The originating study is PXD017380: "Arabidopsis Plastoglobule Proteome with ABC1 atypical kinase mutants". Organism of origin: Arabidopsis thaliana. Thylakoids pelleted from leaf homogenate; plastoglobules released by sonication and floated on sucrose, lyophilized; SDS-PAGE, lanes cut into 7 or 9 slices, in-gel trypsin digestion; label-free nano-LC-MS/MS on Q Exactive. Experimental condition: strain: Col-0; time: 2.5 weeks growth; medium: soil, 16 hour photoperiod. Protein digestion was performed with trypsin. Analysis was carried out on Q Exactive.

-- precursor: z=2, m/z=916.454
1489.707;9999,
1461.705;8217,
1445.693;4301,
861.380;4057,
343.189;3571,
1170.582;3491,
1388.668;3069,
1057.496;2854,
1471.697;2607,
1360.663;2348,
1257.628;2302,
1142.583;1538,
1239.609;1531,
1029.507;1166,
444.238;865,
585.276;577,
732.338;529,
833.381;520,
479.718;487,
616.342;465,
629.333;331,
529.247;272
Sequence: [+27.9949]-GIDRDFEPVLSMTPLN
Posterior probability: 50%
Other contenders: anything else - 50%
Precursor neutral mass: 1830.893 Da
Fragment annotation:
* 444.238 = y4+
* 479.718 = b8++
* 529.247 = b9++
* 629.333 = internal PVLSMT
* 732.338 = b6+
* 833.381 = a7+
* 861.380 = b7+
* 1029.507 = a9+
* 1057.496 = b9+
* 1142.583 = a10+
* 1170.582 = b10+
* 1239.609 = b11-H2O+
* 1257.628 = b11+
* 1360.663 = a12+
* 1388.668 = b12+
* 1461.705 = a13+
* 1471.697 = b13-H2O+
* 1489.707 = b13+